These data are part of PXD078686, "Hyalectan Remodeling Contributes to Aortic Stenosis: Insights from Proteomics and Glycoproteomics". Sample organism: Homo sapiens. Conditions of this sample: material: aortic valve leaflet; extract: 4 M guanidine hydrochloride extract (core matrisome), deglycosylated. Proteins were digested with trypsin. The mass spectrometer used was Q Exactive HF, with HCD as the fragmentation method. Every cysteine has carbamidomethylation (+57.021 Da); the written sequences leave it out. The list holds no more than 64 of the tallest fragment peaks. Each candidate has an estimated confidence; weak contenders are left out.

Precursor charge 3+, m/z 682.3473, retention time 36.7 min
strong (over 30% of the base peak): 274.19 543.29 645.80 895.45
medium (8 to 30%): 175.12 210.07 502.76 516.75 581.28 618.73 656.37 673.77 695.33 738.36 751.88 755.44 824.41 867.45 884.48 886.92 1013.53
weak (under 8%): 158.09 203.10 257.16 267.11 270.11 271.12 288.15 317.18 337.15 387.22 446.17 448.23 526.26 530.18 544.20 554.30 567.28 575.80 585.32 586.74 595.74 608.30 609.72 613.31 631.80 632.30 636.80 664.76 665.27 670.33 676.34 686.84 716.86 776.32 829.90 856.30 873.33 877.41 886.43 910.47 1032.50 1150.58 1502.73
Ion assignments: 175.12: y1 +R, 274.19: y2 +V, 543.29: y5 +PGD, 656.37: y6 +L, 755.44: y7 +V, 884.48: y8 +E, 1013.53: y9 +E, 1150.58: y10 +H, 575.80: y10 2+, 716.86: y14 2+, 829.90: y16 2+ +PE, 288.15: b2 +MR, 387.22: b3 +V, 613.31: b5 +PE, 670.33: b6 +G, 824.41: b8 +PG, 895.45: b9 +A, 448.23: b9 2+, 1032.50: b10 +H, 516.75: b10 2+, 581.28: b11 2+ +E, 645.80: b12 2+ +E, 695.33: b13 2+ +V, 1502.73: b14 +L, 751.88: b14 2+, 886.43: b17 2+ +PGD, 158.09: y1-NH3, 257.16: y2-NH3, 526.26: y5-NH3, 867.45: y8-NH3, 567.28: y10-NH3 2+, 271.12: b2-NH3, 636.80: b12-H2O 2+, 877.41: b17-H2O 2+, 585.32: a5, 676.34: precursor-H2O 3+, 267.11: int HE, 270.11: int PGD
Sequences that fit: {"MRVPEGPGAHEEVLPGDVR": "99%"}
Monoisotopic mass: 2044.0160 Da
Precursor error: +2.0 ppm
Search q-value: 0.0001
Organism: Homo sapiens
Residues the ladder does not order: M1-R2, P4-E5, P7-G8, P15-D17